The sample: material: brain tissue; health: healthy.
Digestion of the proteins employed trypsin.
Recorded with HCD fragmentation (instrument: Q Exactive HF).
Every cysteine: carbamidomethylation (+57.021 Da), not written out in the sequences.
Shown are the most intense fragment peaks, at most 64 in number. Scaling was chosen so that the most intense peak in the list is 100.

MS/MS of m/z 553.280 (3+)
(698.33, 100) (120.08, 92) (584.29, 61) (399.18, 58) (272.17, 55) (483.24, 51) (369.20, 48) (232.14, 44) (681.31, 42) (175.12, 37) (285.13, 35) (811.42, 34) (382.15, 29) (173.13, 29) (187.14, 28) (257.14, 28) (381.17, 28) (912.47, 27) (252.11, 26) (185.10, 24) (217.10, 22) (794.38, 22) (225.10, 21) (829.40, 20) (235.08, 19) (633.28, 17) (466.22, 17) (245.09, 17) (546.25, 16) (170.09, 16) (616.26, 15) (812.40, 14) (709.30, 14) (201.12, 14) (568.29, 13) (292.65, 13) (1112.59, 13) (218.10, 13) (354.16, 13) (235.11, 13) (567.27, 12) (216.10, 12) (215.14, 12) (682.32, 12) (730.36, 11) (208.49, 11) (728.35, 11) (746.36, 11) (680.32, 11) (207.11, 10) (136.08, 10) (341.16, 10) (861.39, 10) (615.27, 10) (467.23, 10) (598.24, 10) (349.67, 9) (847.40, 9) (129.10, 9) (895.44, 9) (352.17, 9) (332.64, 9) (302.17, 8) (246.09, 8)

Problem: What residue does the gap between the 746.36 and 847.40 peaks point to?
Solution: The step is 101.04; threonine (T) has residue mass 101.05 and matches it.

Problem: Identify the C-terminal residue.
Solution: Arginine, i.e. R.

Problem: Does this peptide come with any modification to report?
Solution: No, none to report.

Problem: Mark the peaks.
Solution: y1 +R = 175.12, y2 +G = 232.14, y3 +H = 369.20, y3^2 = 185.10, y4 +N = 483.24, y5 +T = 584.29, y5^2 = 292.65, y6 +N = 698.33, y6^2 = 349.67, y7 +L = 811.42, y8 +T = 912.47, y10 +SL = 1112.59, b3 +FNH = 399.18, b4 +F = 546.25, b5 +S = 633.28, b6 +L = 746.36, b7 +T = 847.40, y3-NH3 = 352.17, y4-NH3 = 466.22, y5-NH3 = 567.27, y6-H2O = 680.32, y6-NH3 = 681.31, y6-NH3^2 = 341.16, y7-NH3 = 794.38, y8-NH3 = 895.44, b2-NH3 = 245.09, b3-H2O = 381.17, b3-NH3 = 382.15, b5-H2O = 615.27, b5-NH3 = 616.26, b6-H2O = 728.35, b7-H2O = 829.40, int. SL-CO = 173.13, int. LT-CO = 187.14, int. SL = 201.12, int. FS-CO = 207.11, int. LT = 215.14, int. NT = 216.10, int. FS-H2O = 217.10, int. FS = 235.11, int. NH = 252.11, int. HF-CO = 257.14, int. HF = 285.13, int. SLT = 302.17, Imm-F = 120.08

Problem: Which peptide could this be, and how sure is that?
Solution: FNHFSLTLNTNHGR
Confidence: near certain
Other contenders: -

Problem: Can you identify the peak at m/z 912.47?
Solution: The peak at m/z 912.47 comes from y8, that is, the last 8 residues (TLNTNHGR), charge 1+.